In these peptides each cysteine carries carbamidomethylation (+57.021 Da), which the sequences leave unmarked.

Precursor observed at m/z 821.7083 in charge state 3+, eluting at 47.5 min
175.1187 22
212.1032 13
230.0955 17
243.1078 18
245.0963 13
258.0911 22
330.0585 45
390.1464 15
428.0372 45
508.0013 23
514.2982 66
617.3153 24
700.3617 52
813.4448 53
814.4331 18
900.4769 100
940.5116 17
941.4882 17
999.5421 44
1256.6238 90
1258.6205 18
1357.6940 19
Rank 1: SNQNTCINQM[Oxidation]PCVSLGEPIER (highly likely, 90%)
Modified residues: oxidation on M10
Precursor mass error: +1.7 ppm
Share of listed intensity explained: 68%
Bonds covered: 7 of 20
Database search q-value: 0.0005
Protein match: DNA-directed RNA polymerase subunit beta (rpoB, A6TGP0)
Residues: 759-779
Organism: Klebsiella pneumoniae
Precursor neutral mass: 2462.103 Da
Peak annotations: 900.4769 = y8 | 1256.6238 = y11 | 514.2982 = y4 | 813.4448 = y7 | 700.3617 = y6 | 999.5421 = y9 | 175.1187 = y1 | 258.0911 = int PC | 243.1078 = int NQ | 230.0955 = int PC-CO | 390.1464 = int NQM[Oxidation] | 245.0963 = int M[Oxidation]P

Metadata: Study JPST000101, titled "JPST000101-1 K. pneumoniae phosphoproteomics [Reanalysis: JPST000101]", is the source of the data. Source species: Klebsiella pneumoniae. Phosphoproteomics of bacteria using a phosphopeptide enrichment protocol designed to identify over 1000 phosphopeptides from a single bacterial sample, used to define serine/threonine phosphorylation motifs. Sample conditions: extract: phosphopeptide enrichment. The digest was prepared with trypsin. These spectra were measured on TripleTOF 5600.